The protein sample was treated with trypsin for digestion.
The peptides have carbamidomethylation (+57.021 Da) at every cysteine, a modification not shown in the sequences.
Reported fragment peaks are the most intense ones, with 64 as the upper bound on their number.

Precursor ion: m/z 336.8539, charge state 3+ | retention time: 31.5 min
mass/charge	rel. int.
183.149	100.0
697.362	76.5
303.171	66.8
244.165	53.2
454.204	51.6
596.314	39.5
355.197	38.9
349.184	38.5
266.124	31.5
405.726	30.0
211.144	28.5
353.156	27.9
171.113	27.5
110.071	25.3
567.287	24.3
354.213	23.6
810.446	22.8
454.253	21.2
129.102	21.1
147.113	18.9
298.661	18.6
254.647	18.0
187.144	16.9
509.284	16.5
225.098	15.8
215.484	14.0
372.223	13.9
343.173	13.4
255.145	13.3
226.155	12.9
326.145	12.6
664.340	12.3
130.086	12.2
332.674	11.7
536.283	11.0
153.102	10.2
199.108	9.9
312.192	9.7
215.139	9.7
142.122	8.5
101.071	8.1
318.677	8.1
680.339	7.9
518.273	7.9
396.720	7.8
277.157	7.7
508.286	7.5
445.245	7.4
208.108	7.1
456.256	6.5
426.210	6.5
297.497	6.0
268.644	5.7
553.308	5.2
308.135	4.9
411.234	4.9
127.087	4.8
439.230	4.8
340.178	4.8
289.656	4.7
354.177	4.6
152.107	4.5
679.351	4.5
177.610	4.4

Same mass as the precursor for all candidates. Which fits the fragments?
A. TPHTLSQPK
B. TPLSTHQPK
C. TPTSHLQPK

It is B, TPLSTHQPK.

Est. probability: 90%
Other candidates: TPLTSHQPK, 5%
Marked peaks, assuming the first: 101.071 (immonium Q) | 110.071 (immonium H) | 129.102 (y_1-H2O) | 130.086 (y_1-NH3) | 147.113 (y_1) | 171.113 (a_2) | 199.108 (b_2) | 226.155 (y_2-H2O) | 244.165 (y_2) | 255.145 (y_4²⁺) | 303.171 (y_8³⁺) | 308.135 (int(STH-H2O)) | 312.192 (b_3) | 326.145 (int(STH)) | 340.178 (y_6-H2O²⁺) | 349.184 (y_6²⁺) | 354.213 (y_3-H2O) | 355.197 (y_3-NH3) | 372.223 (y_3) | 396.720 (y_7-H2O²⁺) | 405.726 (y_7²⁺) | 439.230 (int(LSTH)) | 445.245 (y_8-H2O²⁺) | 454.204 (int(STHQ)) | 454.253 (y_8²⁺) | 509.284 (y_4) | 536.283 (int(PLSTH)) | 664.340 (int(PLSTHQ)) | 679.351 (y_6-H2O) | 680.339 (y_6-NH3) | 697.362 (y_6) | 810.446 (y_7)